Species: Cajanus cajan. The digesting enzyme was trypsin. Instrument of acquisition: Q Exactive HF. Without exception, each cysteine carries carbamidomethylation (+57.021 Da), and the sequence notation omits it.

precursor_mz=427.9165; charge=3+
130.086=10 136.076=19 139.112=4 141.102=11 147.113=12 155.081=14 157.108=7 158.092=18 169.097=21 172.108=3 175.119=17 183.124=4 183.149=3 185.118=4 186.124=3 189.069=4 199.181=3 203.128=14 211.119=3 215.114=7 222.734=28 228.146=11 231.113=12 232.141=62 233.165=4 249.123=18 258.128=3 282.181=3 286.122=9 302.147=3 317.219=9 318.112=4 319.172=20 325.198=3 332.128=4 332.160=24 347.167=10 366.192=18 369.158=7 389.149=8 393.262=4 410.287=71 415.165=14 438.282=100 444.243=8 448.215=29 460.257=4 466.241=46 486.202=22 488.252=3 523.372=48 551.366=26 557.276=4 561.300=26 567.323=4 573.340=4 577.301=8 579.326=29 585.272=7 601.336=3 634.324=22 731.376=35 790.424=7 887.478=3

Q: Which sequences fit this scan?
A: RAPLIPGMEAVK
Reliability: 0.99
Alternatives: -

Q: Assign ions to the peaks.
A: 438.282: b_4 | 410.287: a_4 | 523.372: a_5 | 731.376: y_7 | 551.366: b_5 | 634.324: y_6 | 486.202: int PGMEA | 366.192: y_7(2+) | 415.165: int PGME | 147.113: y_1 | 228.146: b_2 | 130.086: y_1-NH3 | 317.219: y_3 | 286.122: int PGM | 389.149: int GMEA | 577.301: y_5 | 585.272: int PGMEAV | 318.112: int GME | 332.128: int MEA | 211.119: b_2-NH3 | 282.181: int APL | 325.198: b_3

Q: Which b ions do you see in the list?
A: b2, b3, b4 and b5.

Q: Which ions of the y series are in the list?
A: y1, y3, y5, y6 and y7.